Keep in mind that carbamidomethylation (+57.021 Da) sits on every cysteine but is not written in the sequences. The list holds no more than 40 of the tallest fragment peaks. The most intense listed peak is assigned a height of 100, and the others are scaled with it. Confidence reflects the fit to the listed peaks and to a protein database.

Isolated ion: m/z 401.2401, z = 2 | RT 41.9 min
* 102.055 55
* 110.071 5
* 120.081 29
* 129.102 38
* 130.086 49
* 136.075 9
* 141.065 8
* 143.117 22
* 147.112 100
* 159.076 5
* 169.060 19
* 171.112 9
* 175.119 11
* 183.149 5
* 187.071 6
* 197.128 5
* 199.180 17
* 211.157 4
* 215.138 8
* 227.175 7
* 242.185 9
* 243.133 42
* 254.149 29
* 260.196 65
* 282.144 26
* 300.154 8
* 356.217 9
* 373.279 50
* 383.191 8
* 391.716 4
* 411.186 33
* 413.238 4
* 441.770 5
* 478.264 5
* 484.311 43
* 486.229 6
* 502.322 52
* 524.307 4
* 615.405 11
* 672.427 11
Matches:
1) EGLELLK - likely, 65%
2) EGLEILK - long shot, 30%
Observed mass: 800.466 Da
Peak assignments (best match): 147.112 = y1+, 260.196 = y2+, 102.055 = a1+, 502.322 = y4+, 373.279 = y3+, 130.086 = y1-NH3+, 484.311 = y4-H2O+, 243.133 = internal-LE, 129.102 = y1-H2O+, 411.186 = b4-H2O+, 282.144 = b3-H2O+, 143.117 = internal-GL-CO, 169.060 = b2-H2O+, 199.180 = internal-LL-CO, 615.405 = y5+, 672.427 = y6+, 242.185 = y2-H2O+, 171.112 = internal-GL, 356.217 = internal-LEL, 300.154 = b3+, 215.138 = internal-LE-CO, 227.175 = internal-LL, 187.071 = b2+, 159.076 = a2+, 413.238 = internal-GLEL

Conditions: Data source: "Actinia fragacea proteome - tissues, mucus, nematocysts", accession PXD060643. The sample was obtained from Actinia fragacea. Conditions of this sample: material: nematocysts; extract: SDT buffer protein extract, trypsin digest. Proteolytic enzyme: trypsin. Tandem mass spectra were obtained on Q Exactive HF.